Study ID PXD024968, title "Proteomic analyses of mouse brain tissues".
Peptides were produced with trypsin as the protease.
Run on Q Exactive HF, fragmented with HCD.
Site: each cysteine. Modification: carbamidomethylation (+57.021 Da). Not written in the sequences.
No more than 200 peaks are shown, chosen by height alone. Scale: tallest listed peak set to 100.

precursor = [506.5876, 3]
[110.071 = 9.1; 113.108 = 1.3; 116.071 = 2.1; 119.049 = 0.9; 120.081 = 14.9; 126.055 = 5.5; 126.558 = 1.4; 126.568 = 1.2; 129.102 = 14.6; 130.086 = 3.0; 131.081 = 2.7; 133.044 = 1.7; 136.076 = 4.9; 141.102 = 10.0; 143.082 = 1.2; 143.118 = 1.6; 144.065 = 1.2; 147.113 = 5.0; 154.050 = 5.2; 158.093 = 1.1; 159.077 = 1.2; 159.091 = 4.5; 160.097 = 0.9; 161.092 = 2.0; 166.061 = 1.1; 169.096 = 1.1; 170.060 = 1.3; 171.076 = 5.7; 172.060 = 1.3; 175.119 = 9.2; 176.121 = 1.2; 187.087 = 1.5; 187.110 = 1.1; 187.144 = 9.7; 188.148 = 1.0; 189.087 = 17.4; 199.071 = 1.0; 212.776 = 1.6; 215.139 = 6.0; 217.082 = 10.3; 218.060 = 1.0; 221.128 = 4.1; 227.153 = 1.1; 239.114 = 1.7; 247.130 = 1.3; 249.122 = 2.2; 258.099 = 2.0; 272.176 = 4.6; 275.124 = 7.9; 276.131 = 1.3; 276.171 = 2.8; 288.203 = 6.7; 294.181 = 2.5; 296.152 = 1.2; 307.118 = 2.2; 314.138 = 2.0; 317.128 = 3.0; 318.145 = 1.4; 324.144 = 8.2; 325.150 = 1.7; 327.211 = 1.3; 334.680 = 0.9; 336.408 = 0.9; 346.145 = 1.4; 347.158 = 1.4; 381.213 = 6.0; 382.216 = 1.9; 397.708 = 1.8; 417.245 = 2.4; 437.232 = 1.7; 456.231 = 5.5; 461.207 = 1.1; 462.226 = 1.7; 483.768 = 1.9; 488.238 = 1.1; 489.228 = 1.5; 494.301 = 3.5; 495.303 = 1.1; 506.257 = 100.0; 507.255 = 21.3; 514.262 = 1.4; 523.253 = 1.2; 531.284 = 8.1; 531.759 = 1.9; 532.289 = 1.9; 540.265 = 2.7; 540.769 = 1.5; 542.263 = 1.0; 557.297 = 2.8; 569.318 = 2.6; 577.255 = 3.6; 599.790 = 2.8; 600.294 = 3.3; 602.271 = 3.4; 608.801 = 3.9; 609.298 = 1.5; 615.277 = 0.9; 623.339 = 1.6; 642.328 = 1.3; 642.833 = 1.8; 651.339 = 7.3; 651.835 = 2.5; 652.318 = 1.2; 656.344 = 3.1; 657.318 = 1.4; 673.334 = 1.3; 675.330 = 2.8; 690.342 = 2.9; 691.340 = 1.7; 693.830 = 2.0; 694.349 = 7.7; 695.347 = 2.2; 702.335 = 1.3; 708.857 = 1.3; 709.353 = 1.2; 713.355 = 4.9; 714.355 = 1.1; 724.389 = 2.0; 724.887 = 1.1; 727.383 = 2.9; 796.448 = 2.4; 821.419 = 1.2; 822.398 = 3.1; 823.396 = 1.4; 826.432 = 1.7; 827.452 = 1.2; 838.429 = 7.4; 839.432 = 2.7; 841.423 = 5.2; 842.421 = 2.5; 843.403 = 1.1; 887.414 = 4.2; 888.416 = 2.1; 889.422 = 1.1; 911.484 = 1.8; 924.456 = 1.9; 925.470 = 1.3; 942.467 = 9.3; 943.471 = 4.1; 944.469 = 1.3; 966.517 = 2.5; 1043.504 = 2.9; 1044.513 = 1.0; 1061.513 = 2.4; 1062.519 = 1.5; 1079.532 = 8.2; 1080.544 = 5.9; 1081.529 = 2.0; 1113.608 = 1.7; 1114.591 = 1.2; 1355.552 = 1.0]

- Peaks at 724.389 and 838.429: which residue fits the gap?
  Gap 114.040: asparagine (N), residue mass 114.043.

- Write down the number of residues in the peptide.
  Peptide length = 13 residues.

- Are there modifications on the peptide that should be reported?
  No, nothing to report.

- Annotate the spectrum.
  147.11 y1 +K
294.18 y2 +F
381.21 y3 +S
494.30 y4 +I
623.34 y5 +E
724.39 y6 +T
838.43 y7 +N
966.52 y8 +K
483.77 y8++
557.30 y9++ +F
651.34 y11++ +ST
217.08 b2 +SE
129.10 y1-H2O
130.09 y1-NH3
276.17 y2-H2O
642.33 y11-H2O++
642.83 y11-NH3++
199.07 b2-H2O
189.09 a2
120.08 immonium F
382.22 y3 13C
495.30 y4 13C
651.84 y11++ 13C
839.43 y7 13C

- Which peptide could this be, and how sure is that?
  SESTFKNTEISFK
Conf.: 0.99
Another precursor seems to contribute: TLVCGVCASLGSHR, 3+, precursor 506.25. Ions: y1 175.12, b2 215.14, y4 456.23, y5 569.32, y6 656.34, y7 727.38, y8 887.41, y10 1043.50, b10 1061.51